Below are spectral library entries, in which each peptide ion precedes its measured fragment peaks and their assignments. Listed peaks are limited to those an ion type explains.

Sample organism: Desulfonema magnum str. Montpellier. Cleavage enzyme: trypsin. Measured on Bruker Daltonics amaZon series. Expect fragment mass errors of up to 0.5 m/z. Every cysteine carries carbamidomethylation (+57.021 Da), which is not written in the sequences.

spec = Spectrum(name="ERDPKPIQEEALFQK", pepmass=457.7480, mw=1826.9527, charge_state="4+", mass=[211.6,268.2,275.1,303.6,368.2,401.3,408.3,422.3,482.8,515.2,518.7,535.4,547.7,606.4,612.2,647.3,864.4], rel=[15,12,7,10,14,78,100,44,31,11,26,48,23,30,66,55,5], assignment=["y3(2+)","b2-18 or y4(2+)","y2","y5(2+)","y6(2+)","b3","b10(3+)","y3","b8(2+)","y13(3+)","b13(3+)","y4","b9(2+)","y5","b10(2+)","b11(2+)","y7"])
Est. probability: 0.99

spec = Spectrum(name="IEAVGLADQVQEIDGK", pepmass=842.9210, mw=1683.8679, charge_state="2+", mass=[314.2,319.2,432.4,561.4,686.8,689.5,721.9,1031.5,1032.6,1102.7,1103.6,1124.7,1253.7,1272.8,1481.8,1482.9], rel=[28,36,69,54,65,44,58,53,42,60,29,16,43,100,24,22], assignment=["b3","y3","y4","y5","y13(2+)","y6","y14(2+)","y9","y9 iso1","y10","y10 iso1","b11","b12","y12","b14","b14 iso1"])
Est. probability: 0.99

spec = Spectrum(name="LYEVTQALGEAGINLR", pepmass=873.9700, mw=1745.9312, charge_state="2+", mass=[402.3,515.4,572.4,643.5,734.4,772.5,805.4,811.4,829.5,918.5,942.7,957.6,975.6,1141.6,1158.6,1175.7,1176.8,1232.7,1345.8,1555.0,1572.9,1573.8], rel=[83,25,70,61,14,33,33,18,100,76,55,12,20,9,17,37,32,24,79,10,11,10], assignment=["y3","y4","y5","y6","b6","y7","b7","y8-18","y8","b8","y9","b9-18","b9","y11","b11-17","b11","b11 iso1","b12","b13","b15-18","b15","b15 iso1"])
Est. probability: 0.99

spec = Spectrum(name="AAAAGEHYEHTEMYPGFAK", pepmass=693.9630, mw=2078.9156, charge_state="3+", mass=[214.0,560.8,569.7,581.8,608.2,623.2,634.1,640.9,646.9,670.7,682.3,688.2,743.4,813.4,869.9,882.4,898.4,934.1,942.5,969.6,1043.6,1249.4,1472.8,1778.8], rel=[4,3,10,5,3,16,36,19,19,9,19,100,4,12,4,2,28,4,2,3,2,5,4,17], assignment=["b3","b11-18(2+)","b11(2+)","y10-18(2+)","b7","y16(3+)","b12(2+)","y17-18(3+)","y17(3+) or y11-17(2+)","y18(3+)","y6","precursor-18(3+)","a8","y7","y14(2+)","b9-18","y15(2+)","y16(2+)","y8","y17(2+)","y9","b12-18","y12","y15-17"])
Est. probability: 0.99